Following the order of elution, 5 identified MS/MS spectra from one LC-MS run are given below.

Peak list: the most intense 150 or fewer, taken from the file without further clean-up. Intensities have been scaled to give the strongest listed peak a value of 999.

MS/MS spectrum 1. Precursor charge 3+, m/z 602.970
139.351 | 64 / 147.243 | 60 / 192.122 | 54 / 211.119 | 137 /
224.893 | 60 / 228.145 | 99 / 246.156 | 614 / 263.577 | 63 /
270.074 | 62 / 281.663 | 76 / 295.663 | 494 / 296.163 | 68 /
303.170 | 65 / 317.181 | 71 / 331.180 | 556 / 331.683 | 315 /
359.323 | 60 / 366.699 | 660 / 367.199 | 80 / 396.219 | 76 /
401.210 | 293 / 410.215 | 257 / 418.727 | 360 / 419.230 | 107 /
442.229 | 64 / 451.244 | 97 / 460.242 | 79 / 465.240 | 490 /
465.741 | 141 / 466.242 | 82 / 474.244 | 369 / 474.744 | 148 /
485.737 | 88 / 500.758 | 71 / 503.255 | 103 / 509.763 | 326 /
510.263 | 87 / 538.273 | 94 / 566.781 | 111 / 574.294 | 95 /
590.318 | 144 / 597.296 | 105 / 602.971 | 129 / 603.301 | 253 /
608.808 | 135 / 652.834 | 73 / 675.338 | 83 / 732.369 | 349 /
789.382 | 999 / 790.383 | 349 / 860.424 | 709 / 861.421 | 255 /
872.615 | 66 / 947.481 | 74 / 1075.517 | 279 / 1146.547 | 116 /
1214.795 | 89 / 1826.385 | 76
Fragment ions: b2-NH3 at 211.119, b2 at 228.145, y2 at 246.156, b6++ at 295.663, b6++ isotope at 296.163, b7++ at 331.180, b7++ isotope at 331.683, b8++ at 366.699, b8++ isotope at 367.199, b9-H2O++ at 401.210, b9++ at 410.215, b10-H2O++ at 465.240, b10-H2O++ isotope at 465.741, b10-H2O++ 2nd isotope at 466.242, b10++ at 474.244, b10++ isotope at 474.744, y11-H2O++ at 485.737, b11-H2O++ at 500.758, y5 at 503.255, b11++ at 509.763, b11++ isotope at 510.263, b12++ at 538.273, b13++ at 566.781, y6 at 574.294, b6 at 590.318, precursor-NH3+++ at 597.296, precursor+++ at 602.971, precursor+++ isotope at 603.301, b15++ at 652.834, y7 at 675.338, y8 at 732.369, y9 at 789.382, y9 isotope at 790.383, y10 at 860.424, y10 isotope at 861.421, b10 at 947.481, y12 at 1075.517, y13 at 1146.547
Leading candidate: ARPAGHAASQAGGTAAADAR (confidence 99%)
Calculated mass: 1805.8881 Da | Explained intensity: 84% | Cleavages seen: 12 of 19 | Protein: Uncharacterized 9.3 kDa protein in nqo2 3'region (P29907) | Observed mass: 1805.888 Da | Order not shown by the fragments: A1-R2, P3-H6, A16-D18, A19-R20

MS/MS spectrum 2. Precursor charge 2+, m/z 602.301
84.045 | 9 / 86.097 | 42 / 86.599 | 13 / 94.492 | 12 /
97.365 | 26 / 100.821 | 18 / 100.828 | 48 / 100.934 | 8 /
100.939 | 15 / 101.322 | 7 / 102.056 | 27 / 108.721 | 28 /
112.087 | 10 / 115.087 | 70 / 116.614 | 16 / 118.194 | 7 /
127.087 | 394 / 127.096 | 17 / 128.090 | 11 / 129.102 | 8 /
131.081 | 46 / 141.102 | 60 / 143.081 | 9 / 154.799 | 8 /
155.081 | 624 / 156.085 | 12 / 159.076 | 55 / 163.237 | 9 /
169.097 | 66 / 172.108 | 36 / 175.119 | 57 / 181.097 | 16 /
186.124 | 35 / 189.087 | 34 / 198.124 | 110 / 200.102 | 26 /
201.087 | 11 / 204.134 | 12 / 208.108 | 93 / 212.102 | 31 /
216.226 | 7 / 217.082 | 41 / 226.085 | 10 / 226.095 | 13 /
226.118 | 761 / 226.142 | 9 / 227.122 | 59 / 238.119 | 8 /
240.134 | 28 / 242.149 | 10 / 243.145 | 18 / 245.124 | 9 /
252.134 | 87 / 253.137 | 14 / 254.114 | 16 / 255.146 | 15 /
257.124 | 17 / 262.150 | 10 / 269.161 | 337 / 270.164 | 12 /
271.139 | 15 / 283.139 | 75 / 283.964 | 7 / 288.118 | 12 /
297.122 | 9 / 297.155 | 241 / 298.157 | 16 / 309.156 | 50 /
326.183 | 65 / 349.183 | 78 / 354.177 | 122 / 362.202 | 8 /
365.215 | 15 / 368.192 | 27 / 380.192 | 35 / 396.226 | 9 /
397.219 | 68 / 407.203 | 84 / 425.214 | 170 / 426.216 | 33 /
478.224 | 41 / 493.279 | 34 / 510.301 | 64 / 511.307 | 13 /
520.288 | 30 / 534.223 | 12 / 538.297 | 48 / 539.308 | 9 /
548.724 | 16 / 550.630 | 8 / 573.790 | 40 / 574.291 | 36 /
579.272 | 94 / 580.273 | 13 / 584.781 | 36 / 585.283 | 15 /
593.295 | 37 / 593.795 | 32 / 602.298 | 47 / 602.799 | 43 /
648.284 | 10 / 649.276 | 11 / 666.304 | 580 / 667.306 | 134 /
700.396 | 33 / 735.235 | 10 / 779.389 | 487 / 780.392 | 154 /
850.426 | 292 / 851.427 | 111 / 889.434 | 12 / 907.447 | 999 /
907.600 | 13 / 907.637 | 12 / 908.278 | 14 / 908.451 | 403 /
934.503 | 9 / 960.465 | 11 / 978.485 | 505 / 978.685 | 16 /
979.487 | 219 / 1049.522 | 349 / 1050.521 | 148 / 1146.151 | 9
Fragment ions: imm. E-H2O at 84.045, imm. L/I at 86.097, imm. E at 102.056, imm. R-NH3 at 112.087, int(AA-CO) at 115.087, a2 at 127.087, a2 isotope at 128.090, int(PA-CO) at 141.102, int(AA) at 143.081, b2 at 155.081, b2 isotope at 156.085, int(PA) at 169.097, y1 at 175.119, int(ST) at 189.087, a3 at 198.124, int(AAG) at 200.102, b3-H2O at 208.108, int(ES) at 217.082, b3 at 226.118, b3 isotope at 227.122, int(PAA) at 240.134, int(GAI) at 242.149, y2-NH3 at 245.124, y2 at 262.150, a4 at 269.161, a4 isotope at 270.164, int(AAGA) at 271.139, b4 at 297.155, b4 isotope at 298.157, a5 at 326.183, y3 at 349.183, b5 at 354.177, int(PAAGA) at 368.192, a6 at 397.219, b6-H2O at 407.203, b6 at 425.214, b6 isotope at 426.216, y4 at 478.224, a7 at 510.301, a7 isotope at 511.307, b7-H2O at 520.288, b7 at 538.297, y12++ at 573.790, y12++ isotope at 574.291, y5 at 579.272, y5 isotope at 580.273, precursor-H2O++ at 593.295, precursor-H2O++ isotope at 593.795, precursor++ at 602.298, precursor++ isotope at 602.799, y6-NH3 at 649.276, y6 at 666.304, y6 isotope at 667.306, y7 at 779.389, y7 isotope at 780.392, y8 at 850.426, y8 isotope at 851.427, y9-H2O at 889.434, y9 at 907.447, y10 at 978.485, y10 isotope at 979.487, y11 at 1049.522, y11 isotope at 1050.521
Leading candidate: GPAAGAISTESSR (confidence 99%)
Calculated mass: 1202.5891 Da | Explained intensity: 84% | Cleavages seen: 12 of 12 | Protein: Biopolymer transporter ExbB (Pden_1405, A1B1W2) | Observed mass: 1202.587 Da | Order not shown by the fragments: none

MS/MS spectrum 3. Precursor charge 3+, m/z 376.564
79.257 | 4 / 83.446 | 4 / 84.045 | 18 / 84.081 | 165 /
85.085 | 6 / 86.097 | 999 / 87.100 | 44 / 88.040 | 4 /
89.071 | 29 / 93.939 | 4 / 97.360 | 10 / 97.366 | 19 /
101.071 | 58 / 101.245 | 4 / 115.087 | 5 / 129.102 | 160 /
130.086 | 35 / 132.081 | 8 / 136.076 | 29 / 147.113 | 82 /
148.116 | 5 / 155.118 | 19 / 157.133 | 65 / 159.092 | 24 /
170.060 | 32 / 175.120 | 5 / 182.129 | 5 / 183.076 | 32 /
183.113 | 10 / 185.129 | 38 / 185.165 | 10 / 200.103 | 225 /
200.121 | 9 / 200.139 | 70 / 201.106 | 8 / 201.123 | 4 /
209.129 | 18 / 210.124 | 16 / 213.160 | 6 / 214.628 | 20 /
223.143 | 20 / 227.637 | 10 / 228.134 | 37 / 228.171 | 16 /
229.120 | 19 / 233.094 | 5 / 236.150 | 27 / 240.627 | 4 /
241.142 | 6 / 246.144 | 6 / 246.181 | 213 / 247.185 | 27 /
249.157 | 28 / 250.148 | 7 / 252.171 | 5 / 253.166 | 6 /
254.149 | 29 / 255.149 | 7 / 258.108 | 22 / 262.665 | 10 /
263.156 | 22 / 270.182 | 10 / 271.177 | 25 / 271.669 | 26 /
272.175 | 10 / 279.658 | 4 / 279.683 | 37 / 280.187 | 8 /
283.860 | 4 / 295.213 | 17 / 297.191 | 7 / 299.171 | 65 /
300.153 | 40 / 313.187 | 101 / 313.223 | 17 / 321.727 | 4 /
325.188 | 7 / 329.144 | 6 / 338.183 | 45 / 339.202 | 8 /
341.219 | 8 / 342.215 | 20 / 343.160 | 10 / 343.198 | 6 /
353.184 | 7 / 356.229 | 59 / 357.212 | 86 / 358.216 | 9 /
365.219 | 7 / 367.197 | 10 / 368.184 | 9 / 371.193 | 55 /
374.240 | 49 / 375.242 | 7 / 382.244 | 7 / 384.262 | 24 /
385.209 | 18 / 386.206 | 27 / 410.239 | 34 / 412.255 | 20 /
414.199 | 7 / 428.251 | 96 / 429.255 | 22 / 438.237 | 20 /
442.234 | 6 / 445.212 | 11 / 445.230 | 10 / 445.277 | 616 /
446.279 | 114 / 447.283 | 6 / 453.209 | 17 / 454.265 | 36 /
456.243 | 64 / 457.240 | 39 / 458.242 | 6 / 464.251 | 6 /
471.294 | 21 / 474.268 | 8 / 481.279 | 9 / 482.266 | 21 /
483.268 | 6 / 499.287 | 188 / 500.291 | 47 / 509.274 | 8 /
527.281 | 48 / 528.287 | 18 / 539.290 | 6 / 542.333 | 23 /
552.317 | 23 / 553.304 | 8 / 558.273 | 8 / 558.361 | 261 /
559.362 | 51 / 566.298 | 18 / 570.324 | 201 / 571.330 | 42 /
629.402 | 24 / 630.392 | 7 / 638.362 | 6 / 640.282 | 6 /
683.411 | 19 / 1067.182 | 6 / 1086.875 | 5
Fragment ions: imm. Q-NH3 at 84.045, imm. K-NH3 at 84.081, imm. K-NH3 isotope at 85.085, imm. L/I at 86.097, imm. L/I isotope at 87.100, imm. D at 88.040, imm. Q at 101.071, y1-H2O at 129.102, y1-NH3 at 130.086, y1 at 147.113, y1 isotope at 148.116, int(AI-CO) at 157.133, b2-H2O at 182.129, b2-NH3 at 183.113, int(AI) at 185.129, int(AQ) at 200.103, b2 at 200.139, int(AQ) isotope at 201.106, int(LD-CO) at 201.123, b4++ at 214.628, y4++ at 223.143, int(QV) at 228.134, y2-H2O at 228.171, int(LD) at 229.120, b5-H2O++ at 241.142, y2 at 246.181, y2 isotope at 247.185, b5++ at 250.148, int(DAA) at 258.108, y5++ at 279.683, y5++ isotope at 280.187, b3-H2O at 295.213, int(AQV) at 299.171, int(LDA) at 300.153, int(IAQ) at 313.187, b3 at 313.223, y3-H2O at 356.229, y3-NH3 at 357.212, y3-NH3 isotope at 358.216, int(LDAA) at 371.193, y3 at 374.240, y3 isotope at 375.242, b4-H2O at 410.239, int(IAQV) at 412.255, b4 at 428.251, b4 isotope at 429.255, y4 at 445.277, y4 isotope at 446.279, y4 2nd isotope at 447.283, a5 at 471.294, b5-H2O at 481.279, b5 at 499.287, b5 isotope at 500.291, a6 at 542.333, b6-H2O at 552.317, y5 at 558.361, y5 isotope at 559.362, b6 at 570.324, b6 isotope at 571.330, y6 at 629.402, b7 at 683.411
Leading candidate: AKLDAAIAQVK (confidence 99%)
Calculated mass: 1126.6710 Da | Explained intensity: 80% | Cleavages seen: 9 of 10 | Protein: 3-hydroxy-D-aspartate aldolase (bhcC, A1B8Z1) | Observed mass: 1126.670 Da | Order not shown by the fragments: A1-K2

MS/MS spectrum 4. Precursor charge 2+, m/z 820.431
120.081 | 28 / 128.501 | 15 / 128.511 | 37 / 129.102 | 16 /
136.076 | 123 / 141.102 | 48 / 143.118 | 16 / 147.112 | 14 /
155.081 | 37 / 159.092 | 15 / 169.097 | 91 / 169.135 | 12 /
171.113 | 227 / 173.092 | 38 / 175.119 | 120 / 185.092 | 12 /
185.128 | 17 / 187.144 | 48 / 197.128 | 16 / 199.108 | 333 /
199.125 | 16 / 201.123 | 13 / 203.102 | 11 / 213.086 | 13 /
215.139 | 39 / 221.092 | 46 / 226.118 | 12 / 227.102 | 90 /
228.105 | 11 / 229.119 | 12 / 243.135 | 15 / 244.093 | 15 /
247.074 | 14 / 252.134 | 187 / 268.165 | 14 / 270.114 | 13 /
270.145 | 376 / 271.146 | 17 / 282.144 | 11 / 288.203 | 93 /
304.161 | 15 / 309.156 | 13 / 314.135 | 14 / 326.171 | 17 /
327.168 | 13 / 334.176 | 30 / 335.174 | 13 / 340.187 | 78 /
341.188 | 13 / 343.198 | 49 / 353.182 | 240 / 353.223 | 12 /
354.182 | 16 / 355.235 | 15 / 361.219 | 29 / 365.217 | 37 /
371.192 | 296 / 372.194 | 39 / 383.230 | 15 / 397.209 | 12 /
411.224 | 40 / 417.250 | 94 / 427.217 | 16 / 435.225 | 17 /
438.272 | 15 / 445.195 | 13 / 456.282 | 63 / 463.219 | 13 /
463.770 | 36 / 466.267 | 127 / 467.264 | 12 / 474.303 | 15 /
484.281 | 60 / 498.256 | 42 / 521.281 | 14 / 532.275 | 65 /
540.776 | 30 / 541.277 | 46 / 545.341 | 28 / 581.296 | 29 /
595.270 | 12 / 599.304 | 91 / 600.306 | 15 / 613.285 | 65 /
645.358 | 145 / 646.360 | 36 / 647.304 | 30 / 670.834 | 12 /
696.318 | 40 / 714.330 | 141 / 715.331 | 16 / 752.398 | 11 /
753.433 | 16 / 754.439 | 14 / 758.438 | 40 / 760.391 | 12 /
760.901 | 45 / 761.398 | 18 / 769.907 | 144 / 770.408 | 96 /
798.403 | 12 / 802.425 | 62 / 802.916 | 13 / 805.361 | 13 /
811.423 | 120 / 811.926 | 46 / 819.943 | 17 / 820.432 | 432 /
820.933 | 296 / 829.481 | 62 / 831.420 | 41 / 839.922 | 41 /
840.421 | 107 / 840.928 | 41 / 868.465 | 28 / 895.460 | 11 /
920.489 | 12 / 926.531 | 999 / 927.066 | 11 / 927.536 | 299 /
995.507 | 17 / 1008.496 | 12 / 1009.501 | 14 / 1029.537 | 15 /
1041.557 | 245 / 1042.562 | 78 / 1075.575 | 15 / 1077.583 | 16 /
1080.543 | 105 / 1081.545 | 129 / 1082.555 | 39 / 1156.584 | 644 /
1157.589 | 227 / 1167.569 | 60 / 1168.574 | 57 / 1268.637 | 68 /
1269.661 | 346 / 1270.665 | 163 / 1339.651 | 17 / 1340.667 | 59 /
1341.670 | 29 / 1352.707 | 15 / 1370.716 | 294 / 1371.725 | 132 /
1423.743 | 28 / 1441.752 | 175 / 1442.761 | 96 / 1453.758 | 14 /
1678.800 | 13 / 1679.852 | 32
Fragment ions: int(PA-CO) at 141.102, int(AT-H2O) at 155.081, int(PA) at 169.097, a2 at 171.113, int(AT) at 173.092, y1 at 175.119, int(DP-CO) at 185.092, int(AI) at 185.128, int(TI-CO) at 187.144, int(TI-H2O) at 197.128, b2 at 199.108, int(ID-CO) at 201.123, int(DP) at 213.086, int(TI) at 215.139, int(ID) at 229.119, int(EI) at 243.135, b3-H2O at 252.134, b3 at 270.145, b3 isotope at 271.146, y2 at 288.203, a4 at 343.198, b4-H2O at 353.182, b4-H2O isotope at 354.182, b4 at 371.192, b4 isotope at 372.194, int(PATI) at 383.230, int(DPAI) at 397.209, y3 at 417.250, int(TIDD) at 445.195, a5 at 456.282, y8++ at 463.770, b5-H2O at 466.267, b5 at 484.281, int(PATID) at 498.256, y9++ at 521.281, y4 at 532.275, b6-H2O at 581.296, b6 at 599.304, b6 isotope at 600.306, int(PATIDD) at 613.285, y5 at 645.358, y5 isotope at 646.360, b7-H2O at 696.318, b7 at 714.330, b7 isotope at 715.331, y6 at 758.438, y14-H2O++ at 760.901, y14-H2O++ isotope at 761.398, y14++ at 769.907, y14++ isotope at 770.408, precursor-H2O++ at 811.423, precursor-H2O++ isotope at 811.926, precursor++ at 820.432, precursor++ isotope at 820.933, y7 at 829.481, y8 at 926.531, y8 isotope at 927.536, b10 at 995.507, y9 at 1041.557, y9 isotope at 1042.562, y10 at 1156.584, y10 isotope at 1157.589, y11 at 1269.661, y11 isotope at 1270.665, y12-H2O at 1352.707, y12 at 1370.716, y12 isotope at 1371.725, y13-H2O at 1423.743, y13 at 1441.752, y13 isotope at 1442.761
Leading candidate: TPATIDDPAILDEIR (confidence 99%)
Calculated mass: 1638.8465 Da | Explained intensity: 79% | Cleavages seen: 14 of 14 | Protein: Propionyl-CoA synthetase (Pden_2225, A1B473) | Observed mass: 1638.847 Da | Order not shown by the fragments: none

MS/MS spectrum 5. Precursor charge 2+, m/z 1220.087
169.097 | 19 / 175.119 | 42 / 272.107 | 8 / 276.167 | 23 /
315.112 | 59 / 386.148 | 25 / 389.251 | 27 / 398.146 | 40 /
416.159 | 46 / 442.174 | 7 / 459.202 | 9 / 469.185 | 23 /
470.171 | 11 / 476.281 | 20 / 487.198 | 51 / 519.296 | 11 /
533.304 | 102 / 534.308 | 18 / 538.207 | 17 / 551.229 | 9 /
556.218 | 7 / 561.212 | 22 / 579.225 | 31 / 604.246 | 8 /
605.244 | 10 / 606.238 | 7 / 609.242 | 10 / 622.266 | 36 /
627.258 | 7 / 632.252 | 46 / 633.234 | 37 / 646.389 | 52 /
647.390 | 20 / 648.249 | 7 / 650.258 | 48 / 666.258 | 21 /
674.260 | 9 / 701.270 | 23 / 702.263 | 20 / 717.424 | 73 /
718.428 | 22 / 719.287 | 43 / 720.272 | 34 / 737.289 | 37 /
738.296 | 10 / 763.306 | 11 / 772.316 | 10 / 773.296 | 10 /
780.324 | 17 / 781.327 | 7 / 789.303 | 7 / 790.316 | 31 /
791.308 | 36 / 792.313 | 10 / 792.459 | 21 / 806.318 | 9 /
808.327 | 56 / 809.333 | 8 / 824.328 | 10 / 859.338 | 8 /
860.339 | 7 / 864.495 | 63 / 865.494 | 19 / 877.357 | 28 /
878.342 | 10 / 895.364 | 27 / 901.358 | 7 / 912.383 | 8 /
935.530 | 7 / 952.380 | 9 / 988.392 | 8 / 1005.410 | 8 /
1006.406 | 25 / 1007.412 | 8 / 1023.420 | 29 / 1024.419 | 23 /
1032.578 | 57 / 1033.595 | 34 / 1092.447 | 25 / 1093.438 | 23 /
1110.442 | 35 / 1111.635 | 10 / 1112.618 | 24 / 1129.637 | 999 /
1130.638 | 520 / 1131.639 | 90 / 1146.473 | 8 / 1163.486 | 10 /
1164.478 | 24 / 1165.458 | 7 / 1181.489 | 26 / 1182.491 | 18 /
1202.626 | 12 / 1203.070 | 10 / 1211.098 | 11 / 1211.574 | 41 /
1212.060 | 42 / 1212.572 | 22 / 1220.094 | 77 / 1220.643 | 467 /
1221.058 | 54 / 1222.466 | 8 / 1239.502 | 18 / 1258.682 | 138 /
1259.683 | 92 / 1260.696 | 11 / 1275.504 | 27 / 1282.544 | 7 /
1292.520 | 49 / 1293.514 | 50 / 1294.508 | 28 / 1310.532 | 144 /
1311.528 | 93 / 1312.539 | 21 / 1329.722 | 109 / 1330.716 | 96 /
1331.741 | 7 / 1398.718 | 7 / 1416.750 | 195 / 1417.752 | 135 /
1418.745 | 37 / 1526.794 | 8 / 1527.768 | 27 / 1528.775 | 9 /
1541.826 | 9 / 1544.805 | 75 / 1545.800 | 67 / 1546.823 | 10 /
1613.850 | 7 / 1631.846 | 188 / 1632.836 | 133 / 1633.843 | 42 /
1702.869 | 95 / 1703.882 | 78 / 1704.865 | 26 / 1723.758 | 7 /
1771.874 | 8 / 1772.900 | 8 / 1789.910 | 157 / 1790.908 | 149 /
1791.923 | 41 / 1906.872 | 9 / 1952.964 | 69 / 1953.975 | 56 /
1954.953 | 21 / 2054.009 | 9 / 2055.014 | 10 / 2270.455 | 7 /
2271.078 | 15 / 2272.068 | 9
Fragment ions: b2 at 169.097, y1 at 175.119, b3 at 272.107, y2 at 276.167, int(PCN) at 315.112, b4 at 386.148, y3 at 389.251, int(PCNT) at 416.159, a5 at 459.202, b5-H2O at 469.185, b5-NH3 at 470.171, y4 at 476.281, b5 at 487.198, y5 at 533.304, y5 isotope at 534.308, int(PCNTY) at 579.225, a6 at 622.266, b6-H2O at 632.252, b6-NH3 at 633.234, y6 at 646.389, y6 isotope at 647.390, b6 at 650.258, int(PCNTYS) at 666.258, y7 at 717.424, y7 isotope at 718.428, b7-H2O at 719.287, b7-NH3 at 720.272, b7 at 737.289, b7 isotope at 738.296, b8-H2O at 790.316, b8-NH3 at 791.308, b8-NH3 isotope at 792.313, b8 at 808.327, b8 isotope at 809.333, y8 at 864.495, y8 isotope at 865.494, b9-H2O at 877.357, b9-NH3 at 878.342, b9 at 895.364, y9 at 935.530, b10-H2O at 1005.410, b10 at 1023.420, b10 isotope at 1024.419, y10 at 1032.578, b11-H2O at 1092.447, b11 at 1110.442, y11-H2O at 1111.635, y11-NH3 at 1112.618, y11 at 1129.637, y11 isotope at 1130.638, y11 2nd isotope at 1131.639, b12-H2O at 1163.486, b12 at 1181.489, b12 isotope at 1182.491, precursor-NH3++ at 1211.574, y12 at 1258.682, y12 isotope at 1259.683, y12 2nd isotope at 1260.696, a13 at 1282.544, b13-H2O at 1292.520, b13-NH3 at 1293.514, b13-NH3 isotope at 1294.508, b13 at 1310.532, b13 isotope at 1311.528, b13 2nd isotope at 1312.539, y13 at 1329.722, y13 isotope at 1330.716, y14 at 1416.750, y14 isotope at 1417.752, y14 2nd isotope at 1418.745, y15-H2O at 1526.794, y15-NH3 at 1527.768, y15-NH3 isotope at 1528.775, y15 at 1544.805, y15 isotope at 1545.800, y16 at 1631.846, y16 isotope at 1632.836, y16 2nd isotope at 1633.843, y17 at 1702.869, y17 isotope at 1703.882, y18-NH3 at 1772.900, y18 at 1789.910, y18 isotope at 1790.908, y18 2nd isotope at 1791.923, b19 at 1906.872, y19 at 1952.964, y19 isotope at 1953.975, y20 at 2054.009, y20 isotope at 2055.014, y22 at 2271.078, y22 isotope at 2272.068
Leading candidate: APCNTYSASQSAEPPAFALGSLTR (confidence 90%)
Protein: DUF306 domain-containing protein (Pden_2839, A1B5X9) | Observed mass: 2438.159 Da

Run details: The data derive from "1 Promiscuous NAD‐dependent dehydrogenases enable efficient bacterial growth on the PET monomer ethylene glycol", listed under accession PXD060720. Organism of origin: Paracoccus denitrificans SD1. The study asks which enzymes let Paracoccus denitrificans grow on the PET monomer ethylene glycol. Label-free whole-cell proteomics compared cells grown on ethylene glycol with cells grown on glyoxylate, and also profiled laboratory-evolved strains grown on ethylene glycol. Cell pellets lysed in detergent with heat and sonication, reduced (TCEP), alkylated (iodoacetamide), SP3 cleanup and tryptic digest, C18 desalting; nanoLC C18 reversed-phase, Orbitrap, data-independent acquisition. The sample: material: cells. Cleavage enzyme: trypsin. MS/MS on Orbitrap Exploris 480, fragmentation by HCD.